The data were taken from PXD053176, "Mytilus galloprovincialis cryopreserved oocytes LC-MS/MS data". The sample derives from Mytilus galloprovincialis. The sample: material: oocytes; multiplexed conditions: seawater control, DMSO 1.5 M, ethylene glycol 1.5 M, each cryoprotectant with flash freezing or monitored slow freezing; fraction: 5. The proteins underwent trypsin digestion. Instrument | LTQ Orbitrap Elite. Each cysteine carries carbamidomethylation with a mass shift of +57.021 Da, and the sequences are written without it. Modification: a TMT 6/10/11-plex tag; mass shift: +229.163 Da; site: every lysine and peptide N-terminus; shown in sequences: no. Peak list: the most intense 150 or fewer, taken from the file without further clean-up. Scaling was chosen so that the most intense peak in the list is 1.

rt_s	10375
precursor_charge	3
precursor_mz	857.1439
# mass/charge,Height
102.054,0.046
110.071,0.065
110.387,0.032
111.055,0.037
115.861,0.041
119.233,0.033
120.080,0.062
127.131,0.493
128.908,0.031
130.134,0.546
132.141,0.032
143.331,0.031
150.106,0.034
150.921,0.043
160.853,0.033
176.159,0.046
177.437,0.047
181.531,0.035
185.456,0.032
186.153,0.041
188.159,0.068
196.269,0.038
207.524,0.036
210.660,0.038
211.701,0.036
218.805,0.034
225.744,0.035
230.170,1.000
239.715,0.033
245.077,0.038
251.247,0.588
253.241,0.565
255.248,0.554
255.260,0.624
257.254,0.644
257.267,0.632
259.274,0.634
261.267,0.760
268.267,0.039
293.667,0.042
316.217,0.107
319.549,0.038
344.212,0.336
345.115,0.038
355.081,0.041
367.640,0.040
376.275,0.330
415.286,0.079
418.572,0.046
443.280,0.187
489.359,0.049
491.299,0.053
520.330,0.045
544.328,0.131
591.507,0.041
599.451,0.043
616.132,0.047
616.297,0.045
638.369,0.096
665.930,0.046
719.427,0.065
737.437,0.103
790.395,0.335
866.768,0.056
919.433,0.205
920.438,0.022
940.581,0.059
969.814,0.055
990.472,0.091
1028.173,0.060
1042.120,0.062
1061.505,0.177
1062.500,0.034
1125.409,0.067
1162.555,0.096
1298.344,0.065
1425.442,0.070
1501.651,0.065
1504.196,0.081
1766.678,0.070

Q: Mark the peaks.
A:
m/z 230.170: intact tag
m/z 130.134: tag reporter
m/z 127.131: tag reporter
m/z 344.212: b1
m/z 790.395: b5
m/z 376.275: y1
m/z 919.433: b6
m/z 443.280: b2
m/z 1061.505: b8
m/z 544.328: b3
m/z 316.217: a1
m/z 737.437: y4
m/z 638.369: y3
m/z 1162.555: b9
m/z 990.472: b7
m/z 415.286: a2
m/z 719.427: y4-H2O
m/z 120.080: Imm-F
m/z 491.299: y2
m/z 102.054: Imm-E
m/z 1062.500: b8 M+1
m/z 920.438: b6 M+1

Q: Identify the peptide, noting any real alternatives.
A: NVTMDEAATVVDKVFDK (0.99)

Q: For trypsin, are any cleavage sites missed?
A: 1, namely after K13.

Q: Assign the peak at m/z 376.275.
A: It is y1 at m/z 376.275: the last residue (K), charge 1+.

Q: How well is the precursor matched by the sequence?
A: The calculated value is m/z 857.1432, and the resulting error is +0.8 ppm.